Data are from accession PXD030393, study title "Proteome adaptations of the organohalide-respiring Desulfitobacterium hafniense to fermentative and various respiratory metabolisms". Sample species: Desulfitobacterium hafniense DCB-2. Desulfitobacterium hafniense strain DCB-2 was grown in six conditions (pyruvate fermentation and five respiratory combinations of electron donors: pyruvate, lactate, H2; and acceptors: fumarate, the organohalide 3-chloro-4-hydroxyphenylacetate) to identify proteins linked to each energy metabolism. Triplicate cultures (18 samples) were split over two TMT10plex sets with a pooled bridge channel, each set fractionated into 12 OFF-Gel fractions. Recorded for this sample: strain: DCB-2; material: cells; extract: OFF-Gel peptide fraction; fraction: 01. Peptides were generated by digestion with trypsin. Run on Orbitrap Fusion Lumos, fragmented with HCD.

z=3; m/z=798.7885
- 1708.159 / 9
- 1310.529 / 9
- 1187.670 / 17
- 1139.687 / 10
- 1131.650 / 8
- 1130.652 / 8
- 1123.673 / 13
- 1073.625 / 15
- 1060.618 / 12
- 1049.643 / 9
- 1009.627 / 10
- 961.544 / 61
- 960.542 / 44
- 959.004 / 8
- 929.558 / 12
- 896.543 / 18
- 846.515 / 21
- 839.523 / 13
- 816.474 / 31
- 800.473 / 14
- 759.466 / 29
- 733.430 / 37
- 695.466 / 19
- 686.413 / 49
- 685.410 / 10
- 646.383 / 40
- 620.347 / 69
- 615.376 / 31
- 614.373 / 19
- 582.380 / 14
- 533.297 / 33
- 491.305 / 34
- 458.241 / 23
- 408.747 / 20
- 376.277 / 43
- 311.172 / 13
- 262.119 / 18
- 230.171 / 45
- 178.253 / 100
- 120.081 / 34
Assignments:
mz,ion
376.277,y1
491.305,y2
620.347,y3
733.430,y4
846.515,y5
961.544,y6
1060.618,y7
533.297,b3
646.383,b4
759.466,b5
960.542,b8
1073.625,b9
1130.652,b10
1187.670,b11
582.380,b4-CH4SO
695.466,b5-CH4SO
839.523,b7-CH4SO
896.543,b8-CH4SO
1009.627,b9-CH4SO
1123.673,b11-CH4SO
262.119,int. GGF
120.081,F immonium
230.171,intact tag
1131.650,b10 iso1
Hits:
- (tmt)-M(ox)GVILGSGLGGFVDLIEDK(tmt) (confident, 99%)
Modifications: a TMT 6/10/11-plex tag on the N-terminus, oxidation on M1 and a TMT 6/10/11-plex tag on K19
Elemental formula: C102[13C]8H182N22[15N]2O32S
Calculated mass: 2393.3282 Da
Bonds covered: 14 of 18
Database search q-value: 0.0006
Source protein: Purine nucleoside phosphorylase (Dhaf_3448, B8FPN4)
Protein positions: 28-46
Organism: Desulfitobacterium hafniense
Precursor neutral mass: 2393.344 Da
Peptide ends: one end was not made by the enzyme
Residues the ladder does not order: M1-V3, G6-G8